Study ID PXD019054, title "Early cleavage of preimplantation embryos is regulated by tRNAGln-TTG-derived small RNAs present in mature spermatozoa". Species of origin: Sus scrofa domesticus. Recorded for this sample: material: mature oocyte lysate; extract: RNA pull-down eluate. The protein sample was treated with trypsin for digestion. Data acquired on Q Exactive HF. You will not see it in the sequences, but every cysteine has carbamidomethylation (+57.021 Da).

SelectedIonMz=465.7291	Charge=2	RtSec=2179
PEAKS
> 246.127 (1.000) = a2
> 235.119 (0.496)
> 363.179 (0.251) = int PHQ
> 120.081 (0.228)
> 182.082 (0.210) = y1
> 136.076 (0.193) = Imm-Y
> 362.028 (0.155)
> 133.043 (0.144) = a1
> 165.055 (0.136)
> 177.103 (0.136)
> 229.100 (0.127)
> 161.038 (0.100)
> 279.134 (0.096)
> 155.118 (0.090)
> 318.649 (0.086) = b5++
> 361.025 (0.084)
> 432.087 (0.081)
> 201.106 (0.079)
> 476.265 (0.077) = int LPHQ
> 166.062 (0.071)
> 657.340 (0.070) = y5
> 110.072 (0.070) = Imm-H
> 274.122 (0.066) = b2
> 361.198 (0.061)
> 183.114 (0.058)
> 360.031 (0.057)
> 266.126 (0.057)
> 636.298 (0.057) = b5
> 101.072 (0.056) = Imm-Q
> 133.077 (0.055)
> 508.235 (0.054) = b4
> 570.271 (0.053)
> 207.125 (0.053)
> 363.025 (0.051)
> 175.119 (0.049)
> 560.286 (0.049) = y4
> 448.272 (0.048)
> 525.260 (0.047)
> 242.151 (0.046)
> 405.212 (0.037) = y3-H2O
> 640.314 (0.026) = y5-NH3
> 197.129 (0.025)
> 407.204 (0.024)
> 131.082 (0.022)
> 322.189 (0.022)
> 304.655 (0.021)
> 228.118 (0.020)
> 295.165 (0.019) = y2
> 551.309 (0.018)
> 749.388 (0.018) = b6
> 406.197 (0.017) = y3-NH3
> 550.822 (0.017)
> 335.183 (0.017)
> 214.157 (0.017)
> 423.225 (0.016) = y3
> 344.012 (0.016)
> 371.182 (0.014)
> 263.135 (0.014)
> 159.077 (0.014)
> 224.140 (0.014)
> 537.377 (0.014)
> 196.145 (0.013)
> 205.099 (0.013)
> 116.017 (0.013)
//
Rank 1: CLPHQLY
Conf.: 95%
Lower-ranked matches: -
Elemental formula: C42H63N11O11S | Precursor error: +0.8 ppm | Matched intensity: 47% | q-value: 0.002 | From protein: Zona pellucida sperm-binding protein 2 (ZP2, P42099) | Location: 328-334 | Precursor neutral mass: 929.444 Da | Termini: one end was not made by the enzyme